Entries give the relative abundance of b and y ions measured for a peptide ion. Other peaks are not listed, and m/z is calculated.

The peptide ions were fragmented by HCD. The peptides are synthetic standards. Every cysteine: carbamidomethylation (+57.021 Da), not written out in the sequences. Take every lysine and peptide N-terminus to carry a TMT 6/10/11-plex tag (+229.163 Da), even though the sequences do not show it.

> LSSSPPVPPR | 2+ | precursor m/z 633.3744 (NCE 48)
175.119 : 40.99 = y1; 272.172 : 9.00 = y2; 343.254 : 29.00 = b1; 369.224 : 48.00 = y3;
430.286 : 27.00 = b2; 468.293 : 6.00 = y4; 517.318 : 30.00 = b3; 565.346 : 9.00 = y5;
604.350 : 100.00 = b4; 662.398 : 29.00 = y6; 749.430 : 6.00 = y7; 836.462 : 6.00 = y8;
923.495 : 9.00 = y9

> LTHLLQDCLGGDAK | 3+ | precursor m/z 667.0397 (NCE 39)
291.184 : 64.01 = b3^2; 343.254 : 12.00 = b1; 347.726 : 66.02 = b4^2; 376.276 : 31.01 = y1;
404.268 : 21.00 = b5^2; 444.302 : 24.00 = b2; 447.313 : 70.02 = y2; 468.297 : 22.00 = b6^2;
525.811 : 60.01 = b7^2; 562.340 : 14.00 = y3; 581.361 : 100.00 = b3; 605.826 : 10.00 = b8^2;
619.361 : 26.00 = y4; 676.383 : 95.02 = y5; 694.445 : 39.99 = b4; 789.467 : 21.00 = y6;
807.529 : 22.00 = b5; 935.588 : 2.00 = b6; 949.497 : 10.00 = y7; 1050.615 : 5.00 = b7;
1064.524 : 9.00 = y8; 1192.583 : 4.00 = y9; 1305.667 : 1.00 = y10

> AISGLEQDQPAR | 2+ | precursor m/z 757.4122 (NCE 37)
175.119 : 29.00 = y1; 246.156 : 2.00 = y2; 301.207 : 62.01 = b1; 343.209 : 22.00 = y3;
414.291 : 32.01 = b2; 471.267 : 100.00 = y4; 501.323 : 15.00 = b3; 558.345 : 18.99 = b4;
586.294 : 4.00 = y5; 671.429 : 22.00 = b5; 714.353 : 12.00 = y6; 800.472 : 18.99 = b6;
843.396 : 4.00 = y7; 928.530 : 6.00 = b7; 956.480 : 2.00 = y8; 1013.501 : 8.00 = y9;
1043.557 : 35.01 = b8; 1100.533 : 18.01 = y10; 1171.616 : 8.00 = b9; 1213.617 : 12.00 = y11;
1339.706 : 4.00 = b11

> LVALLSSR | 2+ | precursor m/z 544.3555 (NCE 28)
175.119 : 61.43 = y1; 262.151 : 10.53 = y2; 343.254 : 73.68 = b1; 442.323 : 45.61 = b2;
462.267 : 10.53 = y4; 513.360 : 22.80 = b3; 575.351 : 21.06 = y5; 626.444 : 68.41 = b4;
646.388 : 49.12 = y6; 739.528 : 75.44 = b5; 745.457 : 100.00 = y7; 826.560 : 36.84 = b6;
913.592 : 21.06 = b7

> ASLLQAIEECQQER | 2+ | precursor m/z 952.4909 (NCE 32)
175.119 : 60.01 = y1; 301.207 : 64.99 = b1; 304.162 : 8.00 = y2; 388.239 : 68.02 = b2;
432.220 : 9.00 = y3; 501.323 : 100.00 = b3; 560.279 : 9.00 = y4; 614.407 : 95.02 = b4;
720.309 : 42.99 = y5; 742.466 : 85.99 = b5; 813.503 : 74.02 = b6; 849.352 : 43.99 = y6;
926.587 : 52.00 = b7; 978.395 : 45.00 = y7; 1055.630 : 36.01 = b8; 1091.479 : 38.99 = y8;
1162.516 : 62.99 = y9; 1184.672 : 27.00 = b9; 1290.574 : 56.98 = y10; 1344.703 : 8.00 = b10;
1403.658 : 42.99 = y11; 1472.762 : 5.00 = b11; 1516.742 : 16.00 = y12; 1600.820 : 4.00 = b12;
1603.774 : 32.01 = y13; 1729.863 : 11.00 = b13